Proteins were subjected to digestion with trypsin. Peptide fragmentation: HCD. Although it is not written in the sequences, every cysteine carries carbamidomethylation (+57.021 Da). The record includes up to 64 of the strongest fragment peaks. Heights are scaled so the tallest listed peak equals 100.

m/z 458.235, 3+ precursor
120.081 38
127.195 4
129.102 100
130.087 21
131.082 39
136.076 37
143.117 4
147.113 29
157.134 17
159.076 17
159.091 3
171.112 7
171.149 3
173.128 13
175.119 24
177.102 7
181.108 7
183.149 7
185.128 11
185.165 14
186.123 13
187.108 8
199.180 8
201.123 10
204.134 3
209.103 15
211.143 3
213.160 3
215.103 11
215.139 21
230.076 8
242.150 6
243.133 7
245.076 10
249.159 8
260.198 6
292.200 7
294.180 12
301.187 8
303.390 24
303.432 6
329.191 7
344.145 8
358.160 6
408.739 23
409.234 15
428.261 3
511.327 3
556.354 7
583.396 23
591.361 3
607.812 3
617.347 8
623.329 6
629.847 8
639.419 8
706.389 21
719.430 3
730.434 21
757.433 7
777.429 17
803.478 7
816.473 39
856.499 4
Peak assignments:
y1 +K: 147.113
y2 +F: 294.180
y6: 757.433
y7 +V: 856.499
y10++ +NDE: 607.812
b2 +SA: 159.076
y1-H2O: 129.102
y1-NH3: 130.087
a2: 131.082
imm. F: 120.081
Proposed peptide: SANDEVNHLVFK (0.90)
Modifications: none
Theoretical neutral mass: 1371.6783 Da
Bonds covered: 5 of 11
Stretches of unproven order: S1-A2, N3-E5, N7-V10